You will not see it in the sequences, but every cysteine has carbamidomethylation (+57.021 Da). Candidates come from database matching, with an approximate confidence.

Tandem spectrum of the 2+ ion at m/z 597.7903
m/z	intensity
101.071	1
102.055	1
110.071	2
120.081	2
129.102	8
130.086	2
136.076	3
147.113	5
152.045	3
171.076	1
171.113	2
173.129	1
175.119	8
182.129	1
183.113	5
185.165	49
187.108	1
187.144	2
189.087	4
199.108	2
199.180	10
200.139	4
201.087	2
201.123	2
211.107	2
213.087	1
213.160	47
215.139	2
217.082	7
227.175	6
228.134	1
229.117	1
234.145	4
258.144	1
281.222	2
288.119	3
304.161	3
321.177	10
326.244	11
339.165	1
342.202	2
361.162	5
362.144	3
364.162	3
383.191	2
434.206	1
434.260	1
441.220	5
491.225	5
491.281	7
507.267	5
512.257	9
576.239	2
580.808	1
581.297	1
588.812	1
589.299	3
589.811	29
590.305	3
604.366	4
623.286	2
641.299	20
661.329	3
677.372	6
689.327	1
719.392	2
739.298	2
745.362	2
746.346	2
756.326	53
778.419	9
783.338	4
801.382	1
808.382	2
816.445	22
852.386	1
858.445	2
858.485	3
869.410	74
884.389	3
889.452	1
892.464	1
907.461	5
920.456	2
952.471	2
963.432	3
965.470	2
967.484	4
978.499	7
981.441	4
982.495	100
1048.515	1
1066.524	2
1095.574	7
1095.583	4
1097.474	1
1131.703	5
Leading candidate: SEAETGLGQFR
Conf.: 90%
Calculated mass: 1193.5677 Da; Mass error: -1.4 ppm; Explained intensity: 9%; Backbone bonds with an ion: 6 of 10; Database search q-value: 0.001; Measured neutral mass: 1193.566 Da
Interpreted peaks:
  175.119 y1
  507.267 y4
  677.372 y6
  778.419 y7
  907.461 y8
  978.499 y9
  217.082 b2
  288.119 b3
  889.452 y8-H2O
  189.087 a2
  101.071 imm. Q
  102.055 imm. E
  120.081 imm. F

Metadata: Species sampled: Nicotiana benthamiana. The sample: material: leaf nuclear fractions and isolated Cajal bodies; extract: fluorescence-activated sorted nuclei and particles, crosslink reversed; method: label-free, Orbitrap Exploris 480, top20 HCD; pooled peak list. The protein sample was treated with trypsin for digestion. Multiply charged fragments may be listed at their singly charged m/z, since the data were charge-deconvoluted.